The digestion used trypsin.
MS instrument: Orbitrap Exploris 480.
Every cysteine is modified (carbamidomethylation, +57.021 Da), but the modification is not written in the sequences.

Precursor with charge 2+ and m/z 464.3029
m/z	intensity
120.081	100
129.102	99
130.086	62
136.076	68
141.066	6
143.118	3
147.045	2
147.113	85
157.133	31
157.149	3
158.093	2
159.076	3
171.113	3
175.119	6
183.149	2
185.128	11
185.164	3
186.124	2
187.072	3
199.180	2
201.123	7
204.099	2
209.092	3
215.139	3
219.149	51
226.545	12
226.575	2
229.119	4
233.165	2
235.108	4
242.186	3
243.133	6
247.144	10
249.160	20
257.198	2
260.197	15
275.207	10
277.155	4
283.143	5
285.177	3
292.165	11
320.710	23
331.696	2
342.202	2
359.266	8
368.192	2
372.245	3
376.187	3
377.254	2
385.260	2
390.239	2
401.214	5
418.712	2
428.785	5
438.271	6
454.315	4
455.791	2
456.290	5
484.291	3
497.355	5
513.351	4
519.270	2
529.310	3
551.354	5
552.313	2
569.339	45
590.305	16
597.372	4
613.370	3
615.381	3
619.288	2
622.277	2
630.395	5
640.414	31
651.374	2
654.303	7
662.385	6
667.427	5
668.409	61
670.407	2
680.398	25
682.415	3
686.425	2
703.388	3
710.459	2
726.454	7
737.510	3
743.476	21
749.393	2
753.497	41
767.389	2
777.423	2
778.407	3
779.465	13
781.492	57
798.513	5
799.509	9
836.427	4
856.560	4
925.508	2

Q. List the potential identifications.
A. {"ALIRDVLK": "99%"}

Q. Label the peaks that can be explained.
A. y1 (147.113), y2 (260.197), y3 (359.266), y5 (630.395), y6 (743.476), y6++ (372.245), y7 (856.560), y7++ (428.785), b2 (185.128), b4 (454.315), b5 (569.339), b5++ (285.177), b6 (668.409), b7 (781.492), y1-H2O (129.102), y1-NH3 (130.086), y2-H2O (242.186), y5-NH3 (613.370), y6-NH3 (726.454), b4-NH3++ (219.149), b5-NH3 (552.313), b6-NH3 (651.374), a2 (157.133), a6 (640.414), a7 (753.497), precursor-NH3++ (455.791), int(IRDV) (484.291)

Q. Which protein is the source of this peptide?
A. ABC-type dipeptide transport system, periplasmic component (Ferpe_0761, H9UBI5), residues 385 to 392.

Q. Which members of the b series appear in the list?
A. b2, b4, b5, b6 and b7.

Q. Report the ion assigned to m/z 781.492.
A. That's b7 at m/z 781.492, in other words the first 7 residues (ALIRDVL), charge 1+.

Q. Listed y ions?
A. y1, y2, y3, y5, y6 and y7.